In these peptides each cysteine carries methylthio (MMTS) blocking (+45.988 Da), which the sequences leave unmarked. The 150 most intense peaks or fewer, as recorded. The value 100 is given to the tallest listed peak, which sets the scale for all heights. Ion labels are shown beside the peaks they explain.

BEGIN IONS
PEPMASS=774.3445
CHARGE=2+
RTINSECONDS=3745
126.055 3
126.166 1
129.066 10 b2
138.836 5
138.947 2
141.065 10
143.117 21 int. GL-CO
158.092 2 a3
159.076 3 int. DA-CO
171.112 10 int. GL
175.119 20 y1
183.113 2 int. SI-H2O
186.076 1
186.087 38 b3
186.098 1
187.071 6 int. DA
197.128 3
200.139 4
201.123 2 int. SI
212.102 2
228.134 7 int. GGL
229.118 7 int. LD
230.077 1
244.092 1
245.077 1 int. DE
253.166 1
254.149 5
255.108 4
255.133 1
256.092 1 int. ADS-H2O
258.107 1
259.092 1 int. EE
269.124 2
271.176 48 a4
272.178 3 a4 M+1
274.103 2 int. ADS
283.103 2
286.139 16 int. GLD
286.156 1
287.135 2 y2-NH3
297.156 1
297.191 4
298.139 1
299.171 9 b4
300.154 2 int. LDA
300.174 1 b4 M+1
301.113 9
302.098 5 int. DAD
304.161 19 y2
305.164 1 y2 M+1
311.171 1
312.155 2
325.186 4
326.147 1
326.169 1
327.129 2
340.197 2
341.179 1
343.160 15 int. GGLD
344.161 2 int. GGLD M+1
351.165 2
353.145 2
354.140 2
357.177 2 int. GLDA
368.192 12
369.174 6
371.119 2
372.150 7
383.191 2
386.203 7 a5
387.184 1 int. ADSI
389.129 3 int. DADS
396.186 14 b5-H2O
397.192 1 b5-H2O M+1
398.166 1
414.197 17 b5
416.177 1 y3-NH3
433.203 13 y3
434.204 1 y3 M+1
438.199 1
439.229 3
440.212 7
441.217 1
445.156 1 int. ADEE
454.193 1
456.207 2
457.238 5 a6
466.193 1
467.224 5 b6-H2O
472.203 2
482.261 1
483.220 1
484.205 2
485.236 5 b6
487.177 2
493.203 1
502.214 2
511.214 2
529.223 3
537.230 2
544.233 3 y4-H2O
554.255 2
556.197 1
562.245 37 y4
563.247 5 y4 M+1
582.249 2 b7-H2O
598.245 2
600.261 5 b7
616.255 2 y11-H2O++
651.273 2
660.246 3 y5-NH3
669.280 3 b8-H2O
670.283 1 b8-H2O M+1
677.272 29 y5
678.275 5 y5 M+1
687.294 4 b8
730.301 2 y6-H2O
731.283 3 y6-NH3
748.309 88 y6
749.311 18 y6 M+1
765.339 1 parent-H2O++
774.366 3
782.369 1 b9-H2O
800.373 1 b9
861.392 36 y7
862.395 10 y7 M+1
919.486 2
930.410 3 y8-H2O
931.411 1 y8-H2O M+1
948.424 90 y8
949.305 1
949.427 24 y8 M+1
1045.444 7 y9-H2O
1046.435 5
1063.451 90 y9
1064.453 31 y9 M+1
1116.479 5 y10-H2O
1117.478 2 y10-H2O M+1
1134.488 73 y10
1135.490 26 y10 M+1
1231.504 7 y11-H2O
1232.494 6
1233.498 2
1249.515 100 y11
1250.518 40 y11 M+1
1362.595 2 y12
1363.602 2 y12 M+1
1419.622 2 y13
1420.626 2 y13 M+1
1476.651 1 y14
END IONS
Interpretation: AGGLDADSIADEEER (very strong, 99%)
PTMs: none
Elemental formula: C61H98N18O29
Matched intensity: 86%
Backbone bonds with an ion: 14 of 14
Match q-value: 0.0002
Neutral mass: 1546.674 Da
Termini: one end was not made by the enzyme
Stretches of unproven order: none

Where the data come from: The sample was prepared from Marchantia polymorpha. Enzyme: trypsin. The peptide ions were fragmented by HCD; the mass spectrometer was Orbitrap Exploris 480.